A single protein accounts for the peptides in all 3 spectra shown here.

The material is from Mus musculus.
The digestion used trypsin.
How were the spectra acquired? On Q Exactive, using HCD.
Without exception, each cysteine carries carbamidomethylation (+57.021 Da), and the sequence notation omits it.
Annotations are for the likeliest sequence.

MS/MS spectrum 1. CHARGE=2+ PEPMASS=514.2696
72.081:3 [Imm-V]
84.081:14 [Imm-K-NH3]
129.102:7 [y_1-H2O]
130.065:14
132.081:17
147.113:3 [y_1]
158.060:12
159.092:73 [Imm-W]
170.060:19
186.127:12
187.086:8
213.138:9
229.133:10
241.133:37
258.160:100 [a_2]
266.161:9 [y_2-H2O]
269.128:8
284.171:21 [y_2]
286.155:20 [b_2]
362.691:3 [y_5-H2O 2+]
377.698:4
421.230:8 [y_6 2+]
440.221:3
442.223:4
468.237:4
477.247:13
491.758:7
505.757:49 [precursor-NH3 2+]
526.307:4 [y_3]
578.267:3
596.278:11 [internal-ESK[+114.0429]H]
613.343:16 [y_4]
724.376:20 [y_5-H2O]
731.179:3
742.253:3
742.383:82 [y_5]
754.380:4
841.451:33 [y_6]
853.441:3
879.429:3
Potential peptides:
1. WVESK[+114.0429]HK | secure, 99%

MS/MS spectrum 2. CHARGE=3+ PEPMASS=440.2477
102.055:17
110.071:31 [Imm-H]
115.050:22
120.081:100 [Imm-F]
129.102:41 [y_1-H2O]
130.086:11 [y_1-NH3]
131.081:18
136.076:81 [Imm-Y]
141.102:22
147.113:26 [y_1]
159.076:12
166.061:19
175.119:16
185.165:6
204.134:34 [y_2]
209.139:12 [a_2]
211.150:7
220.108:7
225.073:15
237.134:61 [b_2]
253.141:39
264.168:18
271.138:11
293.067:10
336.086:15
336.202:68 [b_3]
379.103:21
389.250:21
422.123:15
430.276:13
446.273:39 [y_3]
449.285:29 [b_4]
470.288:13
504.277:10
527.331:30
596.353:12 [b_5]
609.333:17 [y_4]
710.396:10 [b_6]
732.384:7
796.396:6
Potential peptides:
1. VHVIFNYK[+114.0429]GK | secure, 99%

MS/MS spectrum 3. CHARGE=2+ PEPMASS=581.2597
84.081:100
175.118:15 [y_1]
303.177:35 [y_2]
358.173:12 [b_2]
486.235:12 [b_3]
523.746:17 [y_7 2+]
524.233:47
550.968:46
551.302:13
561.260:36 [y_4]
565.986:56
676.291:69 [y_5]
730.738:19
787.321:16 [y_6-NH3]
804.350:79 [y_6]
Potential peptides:
1. DK[+114.0429]QDEEQR | secure, 99%

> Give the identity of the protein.
Calreticulin (Calr, P14211).

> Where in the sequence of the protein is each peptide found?
WVESKHK (37-43), VHVIFNYKGK (144-153), DKQDEEQR (359-366).

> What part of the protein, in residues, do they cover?
The protein has 416 residues and they cover 25 of them (6%).